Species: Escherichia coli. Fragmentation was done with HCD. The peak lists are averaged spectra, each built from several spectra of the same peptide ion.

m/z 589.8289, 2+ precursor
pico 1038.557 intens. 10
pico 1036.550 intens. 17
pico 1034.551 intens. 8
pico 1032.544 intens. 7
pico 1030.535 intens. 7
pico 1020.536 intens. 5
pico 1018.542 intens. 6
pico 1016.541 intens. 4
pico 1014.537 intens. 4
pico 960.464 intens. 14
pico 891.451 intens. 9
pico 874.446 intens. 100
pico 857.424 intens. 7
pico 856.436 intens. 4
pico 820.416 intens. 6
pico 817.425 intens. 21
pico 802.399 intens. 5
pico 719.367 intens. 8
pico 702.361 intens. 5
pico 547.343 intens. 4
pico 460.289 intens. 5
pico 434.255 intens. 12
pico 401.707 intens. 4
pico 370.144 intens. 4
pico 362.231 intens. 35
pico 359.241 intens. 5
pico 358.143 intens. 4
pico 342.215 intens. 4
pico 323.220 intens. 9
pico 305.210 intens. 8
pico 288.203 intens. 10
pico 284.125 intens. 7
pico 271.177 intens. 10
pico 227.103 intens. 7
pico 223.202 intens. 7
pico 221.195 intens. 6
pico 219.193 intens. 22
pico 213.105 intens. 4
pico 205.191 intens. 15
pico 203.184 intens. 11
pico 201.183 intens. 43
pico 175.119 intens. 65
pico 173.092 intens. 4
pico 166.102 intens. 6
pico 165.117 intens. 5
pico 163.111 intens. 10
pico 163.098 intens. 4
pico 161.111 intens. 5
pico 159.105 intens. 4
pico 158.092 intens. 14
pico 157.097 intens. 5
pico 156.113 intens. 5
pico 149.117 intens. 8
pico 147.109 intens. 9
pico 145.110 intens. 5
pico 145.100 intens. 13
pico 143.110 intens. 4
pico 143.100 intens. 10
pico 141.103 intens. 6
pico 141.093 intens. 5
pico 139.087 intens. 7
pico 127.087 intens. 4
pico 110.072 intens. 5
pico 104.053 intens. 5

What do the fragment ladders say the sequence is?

Since the precursor at m/z 589.8289 has charge 2+, its neutral mass is 1177.643 Da.

y ions read from the C-terminal end; the starting point is water plus a proton (19.018):
y1 175.119: +156.101 = R
y2 288.203: +113.084 = L/I
y3 359.241: +71.038 = A
y4 460.289: +101.048 = T
y ion 817.425: +357.136 = residues left unassigned
MH+ - last y ion: 361.23 = G with the terminal +304.21

b ladder (N-terminus first), start = proton (1.007):
b1 362.231: +361.224 = G with the terminal +304.21
b ion 719.367: +357.136 = residues left unassigned
b ion 820.416: +101.049 = T
b ion 891.451: +71.035 = A
The last b ion falls 269.19 short of MH+ minus water, which corresponds to a gap that may be L/I + R (this step gives no order)

Partial sequence: [+304.2054]-G[357.136]TALR. Any L could be I.

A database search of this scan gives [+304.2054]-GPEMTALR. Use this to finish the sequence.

357.136 = PEM (calculated 357.136)
The peptide's calculated mass is 1177.643 Da.

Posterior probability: 0.99
Assigned peaks: 175.119 is y1+ | 362.231 is b1+ | 817.425 is y7+ | 158.092 is y1-NH3+ | 271.177 is y2-NH3+ | 288.203 is y2+ | 891.451 is b6+ | 719.367 is b4+ | 305.210 is intact tag | 820.416 is b5+ | 104.053 is M immonium | 702.361 is y6-H2O+ | 802.399 is b5-H2O+ | 359.241 is y3+ | 460.289 is y4+ | 342.215 is y3-NH3+ | 358.143 is int. PEM